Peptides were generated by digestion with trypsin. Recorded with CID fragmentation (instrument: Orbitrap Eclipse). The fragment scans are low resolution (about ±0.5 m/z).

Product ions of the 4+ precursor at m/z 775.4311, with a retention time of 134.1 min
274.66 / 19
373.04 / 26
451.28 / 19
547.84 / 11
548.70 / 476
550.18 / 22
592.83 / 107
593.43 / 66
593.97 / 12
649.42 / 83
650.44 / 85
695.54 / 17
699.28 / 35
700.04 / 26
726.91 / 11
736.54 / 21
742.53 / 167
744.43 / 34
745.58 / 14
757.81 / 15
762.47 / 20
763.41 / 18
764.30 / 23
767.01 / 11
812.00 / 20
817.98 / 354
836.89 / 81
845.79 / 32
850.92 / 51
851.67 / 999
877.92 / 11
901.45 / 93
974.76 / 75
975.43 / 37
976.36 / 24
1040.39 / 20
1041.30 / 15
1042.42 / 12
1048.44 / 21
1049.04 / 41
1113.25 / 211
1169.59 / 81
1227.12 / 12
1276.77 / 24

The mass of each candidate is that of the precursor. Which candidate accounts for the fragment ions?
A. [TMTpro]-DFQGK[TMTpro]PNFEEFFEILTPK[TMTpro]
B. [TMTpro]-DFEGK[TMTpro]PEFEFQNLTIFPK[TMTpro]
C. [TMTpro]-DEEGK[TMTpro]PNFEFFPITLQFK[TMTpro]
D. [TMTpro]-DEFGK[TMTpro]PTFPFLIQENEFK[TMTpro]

The answer is A.

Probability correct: 99%
Fragment assignments: 548.70 y2, 592.83 b5++, 901.45 b10++, 649.42 y3, 836.89 b9++, 1169.59 b14++, 974.76 b11++, 744.43 y4-H2O, 1048.44 b12++, 762.47 y4, 745.58 y4-H2O M+1